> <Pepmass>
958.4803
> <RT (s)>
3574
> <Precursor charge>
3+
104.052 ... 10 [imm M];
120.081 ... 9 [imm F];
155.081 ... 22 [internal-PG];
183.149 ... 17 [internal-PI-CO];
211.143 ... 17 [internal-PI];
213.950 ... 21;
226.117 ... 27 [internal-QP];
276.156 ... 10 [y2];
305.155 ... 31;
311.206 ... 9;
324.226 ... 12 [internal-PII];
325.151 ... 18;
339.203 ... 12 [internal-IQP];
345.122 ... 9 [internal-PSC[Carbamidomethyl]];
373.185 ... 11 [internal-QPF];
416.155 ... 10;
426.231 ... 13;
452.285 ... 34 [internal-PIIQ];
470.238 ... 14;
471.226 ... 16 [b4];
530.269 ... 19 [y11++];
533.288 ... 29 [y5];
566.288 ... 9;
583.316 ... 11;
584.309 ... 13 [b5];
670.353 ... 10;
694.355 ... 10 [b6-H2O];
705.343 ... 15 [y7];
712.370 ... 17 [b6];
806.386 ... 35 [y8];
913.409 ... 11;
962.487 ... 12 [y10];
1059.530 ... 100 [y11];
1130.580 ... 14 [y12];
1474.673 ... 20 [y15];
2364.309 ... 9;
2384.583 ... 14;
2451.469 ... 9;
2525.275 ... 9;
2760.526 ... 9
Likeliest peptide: MEPIIQPFP[Oxidation]GAISPSC[Carbamidomethyl]APGVTGDSGLEK via the M+2 peak, probability 85% / MEPIIQP[Oxidation]FPGAISPSC[Carbamidomethyl]APGVTGDSGLEK via the M+2 peak, probability 5%
Too few site-determining ions to place the modification firmly.
Elemental formula: C125H199N31O42S2 | Calculated monoisotopic mass: 2870.3830 Da

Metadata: Species listed for the study: Gasterosteus aculeatus and Schistocephalus solidus. Conditions of this sample: setting: wild-caught, freshwater lake. Protease: trypsin. The instrument in this experiment was Q Exactive HF-X.